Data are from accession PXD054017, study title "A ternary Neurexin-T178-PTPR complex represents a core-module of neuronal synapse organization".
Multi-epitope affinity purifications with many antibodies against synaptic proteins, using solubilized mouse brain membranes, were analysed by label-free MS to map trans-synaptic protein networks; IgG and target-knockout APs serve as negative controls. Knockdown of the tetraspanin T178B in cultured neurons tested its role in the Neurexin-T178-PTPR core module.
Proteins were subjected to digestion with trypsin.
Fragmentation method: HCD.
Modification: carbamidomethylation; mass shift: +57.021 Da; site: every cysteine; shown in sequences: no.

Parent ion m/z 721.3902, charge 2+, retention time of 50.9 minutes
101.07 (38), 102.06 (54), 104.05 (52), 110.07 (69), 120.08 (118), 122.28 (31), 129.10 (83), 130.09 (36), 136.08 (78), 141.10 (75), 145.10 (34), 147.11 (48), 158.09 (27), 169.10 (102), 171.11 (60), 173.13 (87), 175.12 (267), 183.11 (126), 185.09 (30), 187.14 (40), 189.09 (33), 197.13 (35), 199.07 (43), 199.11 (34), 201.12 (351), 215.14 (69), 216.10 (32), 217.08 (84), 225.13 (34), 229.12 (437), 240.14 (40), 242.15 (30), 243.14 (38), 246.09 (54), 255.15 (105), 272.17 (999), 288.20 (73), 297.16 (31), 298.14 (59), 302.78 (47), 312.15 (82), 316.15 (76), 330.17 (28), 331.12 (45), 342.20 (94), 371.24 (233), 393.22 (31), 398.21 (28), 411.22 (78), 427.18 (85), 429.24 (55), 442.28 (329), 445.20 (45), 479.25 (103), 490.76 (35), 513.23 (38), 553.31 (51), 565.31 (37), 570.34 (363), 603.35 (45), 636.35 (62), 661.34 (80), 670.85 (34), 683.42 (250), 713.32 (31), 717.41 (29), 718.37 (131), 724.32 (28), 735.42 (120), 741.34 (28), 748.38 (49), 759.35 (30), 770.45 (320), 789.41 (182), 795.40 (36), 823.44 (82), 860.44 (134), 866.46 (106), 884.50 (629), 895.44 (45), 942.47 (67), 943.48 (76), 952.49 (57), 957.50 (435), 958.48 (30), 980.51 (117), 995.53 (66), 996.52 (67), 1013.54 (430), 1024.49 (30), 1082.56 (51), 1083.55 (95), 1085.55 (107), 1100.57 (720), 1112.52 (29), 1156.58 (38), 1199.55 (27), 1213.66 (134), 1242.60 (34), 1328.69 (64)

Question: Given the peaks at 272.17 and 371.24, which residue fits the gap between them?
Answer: A residue mass of 99.07, that of valine (V), matches the observed gap of 99.07.

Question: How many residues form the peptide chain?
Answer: 13 amino acid residues.

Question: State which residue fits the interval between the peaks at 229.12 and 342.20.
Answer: Observed 113.08, residue mass 113.08, matched to leucine or isoleucine (L/I).

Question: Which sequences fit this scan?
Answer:
1. LDLSENSLQAVPR | secure, 99%

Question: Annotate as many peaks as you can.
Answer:
| m/z | ion |
|---|---|
| 175.12 | y1+ +R |
| 272.17 | y2+ +P |
| 371.24 | y3+ +V |
| 442.28 | y4+ +A |
| 570.34 | y5+ +Q |
| 683.42 | y6+ +L |
| 770.45 | y7+ +S |
| 884.50 | y8+ +N |
| 1013.54 | y9+ +E |
| 1100.57 | y10+ +S |
| 1213.66 | y11+ +L |
| 1328.69 | y12+ +D |
| 229.12 | b2+ +LD |
| 342.20 | b3+ +L |
| 429.24 | b4+ +S |
| 759.35 | b7+ +ENS |
| 158.09 | y1-NH3+ |
| 255.15 | y2-NH3+ |
| 553.31 | y5-NH3+ |
| 995.53 | y9-H2O+ |
| 996.52 | y9-NH3+ |
| 1082.56 | y10-H2O+ |
| 1083.55 | y10-NH3+ |
| 411.22 | b4-H2O+ |
| 741.34 | b7-H2O+ |
| 201.12 | a2+ |
| 171.11 | AV internal |
| 189.09 | SE-CO internal |
| 197.13 | VP internal |
| 199.07 | SE-H2O internal |
| 217.08 | SE internal |
| 242.15 | LQ internal |
| 298.14 | DLS-H2O internal |
| 312.15 | LSE-H2O internal |
| 316.15 | DLS internal |
| 330.17 | LSE internal |
| 331.12 | SEN internal |
| 445.20 | DLSE internal |
| 101.07 | imm(Q) |
| 102.06 | imm(E) |
Probably mixed in: GGLHTVAVMNVGAPAAGMNAAVR/3 at m/z 722.05, with b7+ 636.35, y7+ 718.37, b8+ 735.42, y8+ 789.41, y9+ 860.44, b9+ 866.46, y10+ 957.50, b10+ 980.51, y12+ 1085.55